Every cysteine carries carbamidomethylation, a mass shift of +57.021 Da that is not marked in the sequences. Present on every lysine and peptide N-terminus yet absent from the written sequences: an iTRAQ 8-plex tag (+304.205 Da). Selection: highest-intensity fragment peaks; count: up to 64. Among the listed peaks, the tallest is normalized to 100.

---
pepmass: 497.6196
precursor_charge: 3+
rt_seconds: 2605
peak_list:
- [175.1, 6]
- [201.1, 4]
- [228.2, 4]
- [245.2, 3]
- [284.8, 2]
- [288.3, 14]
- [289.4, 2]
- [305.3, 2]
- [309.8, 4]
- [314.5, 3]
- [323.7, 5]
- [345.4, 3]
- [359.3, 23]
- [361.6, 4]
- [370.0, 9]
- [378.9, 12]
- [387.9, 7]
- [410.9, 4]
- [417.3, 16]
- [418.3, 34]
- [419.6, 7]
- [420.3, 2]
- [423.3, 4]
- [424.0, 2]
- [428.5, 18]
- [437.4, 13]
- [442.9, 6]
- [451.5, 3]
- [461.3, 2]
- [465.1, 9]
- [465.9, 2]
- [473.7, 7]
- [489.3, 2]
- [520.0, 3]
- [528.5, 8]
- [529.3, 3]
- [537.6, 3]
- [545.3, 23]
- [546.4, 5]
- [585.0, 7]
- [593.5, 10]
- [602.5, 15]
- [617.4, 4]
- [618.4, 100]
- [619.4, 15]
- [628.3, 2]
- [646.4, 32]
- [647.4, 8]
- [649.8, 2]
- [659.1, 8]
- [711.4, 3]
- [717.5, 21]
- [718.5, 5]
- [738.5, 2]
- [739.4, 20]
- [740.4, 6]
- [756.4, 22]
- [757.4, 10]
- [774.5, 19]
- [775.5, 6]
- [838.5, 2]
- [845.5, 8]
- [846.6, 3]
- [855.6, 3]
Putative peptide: LAEVQTQELR - 99%
Mods: only the fixed ones; Precursor error: -2.5 ppm; Share of listed intensity explained: 77%; Bond coverage: 9 of 9; Observed mass: 1489.837 Da; Stretches of unproven order: none
Marked peaks: y1 (175.1); y2 (288.3); y5(2+) (323.7); b4(2+) (359.3); y6-18(2+) (378.9); y6(2+) (387.9); y3 (417.3); b1 (418.3); b5(2+) (423.3); y7-18(2+) (428.5); y7(2+) (437.4); b6-18(2+) (465.1); b2 (489.3); y4 (545.3); y4 iso1 (546.4); b8-18(2+) (593.5); b8(2+) (602.5); b3 (618.4); b3 iso1 (619.4); y5 (646.4); y5 iso1 (647.4); b9(2+) (659.1); b4 (717.5); b4 iso1 (718.5); y6-18 (756.4); y6-18 iso1 (757.4); y6 (774.5); y6 iso1 (775.5); b5 (845.5); b5 iso1 (846.6)

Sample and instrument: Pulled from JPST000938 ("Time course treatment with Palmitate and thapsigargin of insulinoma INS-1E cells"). Sampled organism(s): Rattus rattus. Conditions of this sample: material: INS-1E insulinoma cells; strain: INS-1E. The proteins had been digested by trypsin. Instrument: LTQ Orbitrap Velos; fragmentation: CID. Fragment m/z values are accurate only to about 0.5.